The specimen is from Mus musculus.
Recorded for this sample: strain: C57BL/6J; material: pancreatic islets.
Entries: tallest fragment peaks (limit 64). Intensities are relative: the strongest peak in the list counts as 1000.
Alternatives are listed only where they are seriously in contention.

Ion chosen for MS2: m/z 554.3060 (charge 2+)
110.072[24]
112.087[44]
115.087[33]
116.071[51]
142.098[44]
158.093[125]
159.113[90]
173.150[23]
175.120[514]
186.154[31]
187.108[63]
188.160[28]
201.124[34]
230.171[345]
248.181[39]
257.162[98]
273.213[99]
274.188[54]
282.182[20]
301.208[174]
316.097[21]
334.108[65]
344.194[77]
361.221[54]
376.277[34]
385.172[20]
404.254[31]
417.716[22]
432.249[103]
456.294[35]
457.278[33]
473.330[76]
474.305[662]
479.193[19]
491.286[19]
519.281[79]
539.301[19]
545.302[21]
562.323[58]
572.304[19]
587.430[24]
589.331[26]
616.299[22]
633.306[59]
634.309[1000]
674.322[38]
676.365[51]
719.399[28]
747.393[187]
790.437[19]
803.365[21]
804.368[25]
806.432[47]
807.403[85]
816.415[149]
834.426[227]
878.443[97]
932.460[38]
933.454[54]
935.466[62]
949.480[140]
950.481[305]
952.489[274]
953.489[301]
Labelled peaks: 112.09 -> Imm-R-NH3, 158.09 -> y1-NH3, 159.11 -> SV-CO internal, 175.12 -> y1, 187.11 -> SV internal, 201.12 -> IS internal, 230.17 -> tag ion, 257.16 -> y2-NH3, 273.21 -> a1, 274.19 -> y2, 301.21 -> b1, 316.10 -> MSN(+0.98)-H2O internal, 334.11 -> MSN(+0.98) internal, 344.19 -> y3-NH3, 361.22 -> y3, 404.25 -> a2, 432.25 -> b2, 456.29 -> y4-H2O, 457.28 -> y4-NH3, 474.31 -> y4, 491.29 -> a3, 519.28 -> b3, 545.30 -> precursor-H2O^2, 572.30 -> y5-NH3, 589.33 -> y5, 616.30 -> b4-H2O, 634.31 -> b4, 676.37 -> y6, 719.40 -> a5, 747.39 -> b5, 806.43 -> a6, 807.40 -> y7, 816.42 -> b6-H2O, 834.43 -> b6
Best candidate: (+229.16)-AMSN(+0.98)ISVR
Certainty: 0.99
Modifications: a TMT 6/10/11-plex tag on the N-terminus and deamidation on N4
Molecular formula: C43[13C]4H83N12[15N]O15S
Theoretical neutral mass: 1106.5957 Da
Error: +1.6 ppm
Bonds covered: 7 of 7
Protein match: Plexin-B2 (Plxnb2, B2RXS4)
Location: 124-131
Protein's organism: Mus musculus
Residues whose order the peaks leave open: none